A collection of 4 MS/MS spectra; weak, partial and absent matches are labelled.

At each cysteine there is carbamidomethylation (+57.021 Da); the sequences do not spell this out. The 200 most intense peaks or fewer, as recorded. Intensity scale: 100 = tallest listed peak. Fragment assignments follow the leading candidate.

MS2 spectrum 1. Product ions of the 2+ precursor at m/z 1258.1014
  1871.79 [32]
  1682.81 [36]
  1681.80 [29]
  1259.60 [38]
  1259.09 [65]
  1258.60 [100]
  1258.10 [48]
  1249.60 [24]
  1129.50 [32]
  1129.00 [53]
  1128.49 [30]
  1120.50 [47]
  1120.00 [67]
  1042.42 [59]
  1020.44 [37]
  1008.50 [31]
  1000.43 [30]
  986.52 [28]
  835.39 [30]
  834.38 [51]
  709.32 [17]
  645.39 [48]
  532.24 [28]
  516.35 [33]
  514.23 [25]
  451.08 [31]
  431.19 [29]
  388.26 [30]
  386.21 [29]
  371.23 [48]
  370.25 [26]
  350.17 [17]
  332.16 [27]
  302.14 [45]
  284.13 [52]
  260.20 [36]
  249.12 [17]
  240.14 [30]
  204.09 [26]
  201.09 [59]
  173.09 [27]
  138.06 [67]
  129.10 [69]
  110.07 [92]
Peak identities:
  260.20 y2
  388.26 y3
  516.35 y4
  645.39 y5
  986.52 y8
  1681.80 y14
  201.09 b2
  302.14 b3
  834.38 b7
  1042.42 b9
  1000.43 b17^2
  1128.49 b19^2
  129.10 y1-H2O
  370.25 y3-H2O
  371.23 y3-NH3
  284.13 b3-H2O
  431.19 b4-H2O
  532.24 b5-H2O
  1120.00 b19-NH3^2
  173.09 a2
  1249.60 precursor-NH3^2
  1258.10 precursor^2
  249.12 internal TF
  332.16 internal TFT-H2O
  350.17 internal TFT
  386.21 internal EKQ
  110.07 H immonium
  835.39 b7 M+1
  1120.50 b19-NH3^2 M+1
  1129.00 b19^2 M+1
  1129.50 b19^2 M+2
  1258.60 precursor^2 M+1
  1259.09 precursor^2 M+2
  1259.60 precursor^2 M+3
  1682.81 y14 M+1
Leading candidate: AETFTFHADICTLPEDEKQIK + a sodium ion in place of a proton (+21.982 Da) (site open), 40%

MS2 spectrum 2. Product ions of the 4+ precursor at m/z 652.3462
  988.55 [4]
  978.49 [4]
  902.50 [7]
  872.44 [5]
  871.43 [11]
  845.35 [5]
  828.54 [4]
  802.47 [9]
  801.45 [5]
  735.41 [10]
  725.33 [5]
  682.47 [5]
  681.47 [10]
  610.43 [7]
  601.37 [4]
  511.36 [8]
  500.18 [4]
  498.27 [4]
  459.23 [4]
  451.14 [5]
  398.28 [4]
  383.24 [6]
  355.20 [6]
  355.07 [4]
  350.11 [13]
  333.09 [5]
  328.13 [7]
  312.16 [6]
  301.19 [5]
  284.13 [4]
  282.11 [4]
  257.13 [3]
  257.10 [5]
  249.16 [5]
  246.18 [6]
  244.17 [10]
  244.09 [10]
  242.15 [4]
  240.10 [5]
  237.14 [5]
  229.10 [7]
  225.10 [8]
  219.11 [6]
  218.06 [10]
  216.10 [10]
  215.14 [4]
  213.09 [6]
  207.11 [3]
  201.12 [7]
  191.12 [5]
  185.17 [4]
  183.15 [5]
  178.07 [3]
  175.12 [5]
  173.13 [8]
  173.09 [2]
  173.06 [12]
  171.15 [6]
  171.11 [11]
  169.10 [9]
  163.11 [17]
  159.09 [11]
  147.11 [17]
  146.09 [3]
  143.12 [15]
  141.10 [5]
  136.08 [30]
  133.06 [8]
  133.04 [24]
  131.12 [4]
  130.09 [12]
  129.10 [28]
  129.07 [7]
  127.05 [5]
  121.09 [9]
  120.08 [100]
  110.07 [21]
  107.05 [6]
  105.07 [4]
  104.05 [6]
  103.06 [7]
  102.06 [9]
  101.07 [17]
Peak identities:
  147.11 y1
  246.18 y2
  383.24 y3
  498.27 y4
  871.43 y7
  398.28 b4
  511.36 b5
  610.43 b6
  681.47 b7
  828.54 b8
  129.10 y1-H2O
  130.09 y1-NH3
  169.10 b2-NH3
  141.10 b3-H2O^2
  725.33 internal PFEDHV
  101.07 Q immonium
  102.06 E immonium
  110.07 H immonium
  120.08 F immonium
  133.04 C(cam) immonium
  136.08 Y immonium
  121.09 F immonium M+1
  682.47 b7 M+1
  872.44 y7 M+1
Leading candidate: KGLVLVAFSQYLQQCPFEDHVK, 90%
Matched intensity: 49%
Bond coverage: 10 of 21
Protein match: Albumin (ALB, P35747)
Residues: 44-65

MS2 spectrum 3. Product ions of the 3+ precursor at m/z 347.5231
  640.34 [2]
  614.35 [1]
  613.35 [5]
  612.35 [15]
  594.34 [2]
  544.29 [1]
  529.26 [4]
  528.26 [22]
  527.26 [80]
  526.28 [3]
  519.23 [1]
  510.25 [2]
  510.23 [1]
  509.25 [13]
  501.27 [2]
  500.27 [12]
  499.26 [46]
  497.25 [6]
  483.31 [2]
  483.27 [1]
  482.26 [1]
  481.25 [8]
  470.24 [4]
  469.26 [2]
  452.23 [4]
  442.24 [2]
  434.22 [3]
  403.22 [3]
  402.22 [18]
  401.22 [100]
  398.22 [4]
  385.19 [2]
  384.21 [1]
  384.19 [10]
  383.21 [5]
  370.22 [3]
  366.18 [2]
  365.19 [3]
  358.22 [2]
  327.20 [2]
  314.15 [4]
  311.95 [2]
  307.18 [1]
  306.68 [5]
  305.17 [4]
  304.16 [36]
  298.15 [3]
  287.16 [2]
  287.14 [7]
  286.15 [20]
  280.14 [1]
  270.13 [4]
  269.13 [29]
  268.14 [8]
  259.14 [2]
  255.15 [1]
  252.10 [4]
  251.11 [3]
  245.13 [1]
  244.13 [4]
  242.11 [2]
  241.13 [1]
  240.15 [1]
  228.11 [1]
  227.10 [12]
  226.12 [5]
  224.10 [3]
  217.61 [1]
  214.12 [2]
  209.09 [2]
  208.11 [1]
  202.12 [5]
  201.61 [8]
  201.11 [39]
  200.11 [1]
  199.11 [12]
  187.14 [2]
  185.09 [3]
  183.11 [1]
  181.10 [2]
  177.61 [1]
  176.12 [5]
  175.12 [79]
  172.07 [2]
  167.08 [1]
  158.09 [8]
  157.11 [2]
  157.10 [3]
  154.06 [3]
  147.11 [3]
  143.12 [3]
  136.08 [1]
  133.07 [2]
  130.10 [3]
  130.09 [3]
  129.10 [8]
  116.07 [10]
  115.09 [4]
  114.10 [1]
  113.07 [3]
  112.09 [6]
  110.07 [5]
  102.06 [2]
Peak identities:
  175.12 y1
  304.16 y2
  401.22 y3
  201.11 y3^2
  286.15 b2
  383.21 b3
  470.24 b4
  527.26 b5
  640.34 b6
  157.11 y1-H2O
  158.09 y1-NH3
  287.14 y2-NH3
  384.19 y3-NH3
  268.14 b2-H2O
  269.13 b2-NH3
  365.19 b3-H2O
  366.18 b3-NH3
  452.23 b4-H2O
  509.25 b5-H2O
  510.23 b5-NH3
  102.06 a1
  442.24 a4
  499.26 a5
  612.35 a6
  157.10 internal PS-CO
  167.08 internal PS-H2O
  185.09 internal PS
  199.11 internal PE-CO
  209.09 internal PE-H2O
  224.10 internal PSG-H2O
  227.10 internal PE
  242.11 internal PSG
  398.22 internal RPSG
  112.09 R-NH3 immonium
  176.12 y1 M+1
  200.11 internal PE-CO M+1
  201.61 y3^2 M+1
  228.11 internal PE M+1
  270.13 b2-NH3 M+1
  287.16 b2 M+1
  305.17 y2 M+1
  384.21 b3 M+1
  385.19 y3-NH3 M+1
  402.22 y3 M+1
  403.22 y3 M+2
  500.27 a5 M+1
  501.27 a5 M+2
  510.25 b5-H2O M+1
  528.26 b5 M+1
  529.26 b5 M+2
  613.35 a6 M+1
  614.35 a6 M+2
Leading candidate: ERPSGIPER, 99%
Matched intensity: 82%
Bond coverage: 7 of 8

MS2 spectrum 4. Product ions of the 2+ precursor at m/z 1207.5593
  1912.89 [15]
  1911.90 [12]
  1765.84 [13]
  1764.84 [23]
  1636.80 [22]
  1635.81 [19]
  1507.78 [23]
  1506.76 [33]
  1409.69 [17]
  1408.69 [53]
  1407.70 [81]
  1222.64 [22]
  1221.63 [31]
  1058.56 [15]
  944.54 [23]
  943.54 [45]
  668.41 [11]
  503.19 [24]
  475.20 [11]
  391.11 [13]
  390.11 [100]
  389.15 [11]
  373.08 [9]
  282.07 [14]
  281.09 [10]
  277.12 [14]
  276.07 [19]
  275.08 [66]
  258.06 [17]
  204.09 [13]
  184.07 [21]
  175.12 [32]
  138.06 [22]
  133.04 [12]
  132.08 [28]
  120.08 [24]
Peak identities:
  175.12 y1
  668.41 y6
  943.54 y8
  1058.56 y9
  1221.63 y10
  1407.70 y12
  1506.76 y13
  1635.81 y14
  1764.84 y15
  275.08 b2
  390.11 b3
  503.19 b4
  258.06 b2-NH3
  373.08 b3-NH3
  475.20 a4
  276.07 internal CD
  277.12 internal FE
  389.15 internal CDL
  120.08 F immonium
  133.04 C(cam) immonium
  391.11 b3 M+1
  944.54 y8 M+1
  1222.64 y10 M+1
  1408.69 y12 M+1
  1409.69 y12 M+2
  1636.80 y14 M+1
  1765.84 y15 M+1
Leading candidate: NCDLFEEVGEYDFQN[Ammonia-loss]ALIVR, 65% or NCDLFEEVGEYDFQ[Ammonia-loss]NALIVR, 5%

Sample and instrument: Species of origin: Equus caballus. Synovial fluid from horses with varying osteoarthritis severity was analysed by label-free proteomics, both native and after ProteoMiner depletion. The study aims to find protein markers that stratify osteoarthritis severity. Digestion: trypsin. MS instrument: Q Exactive.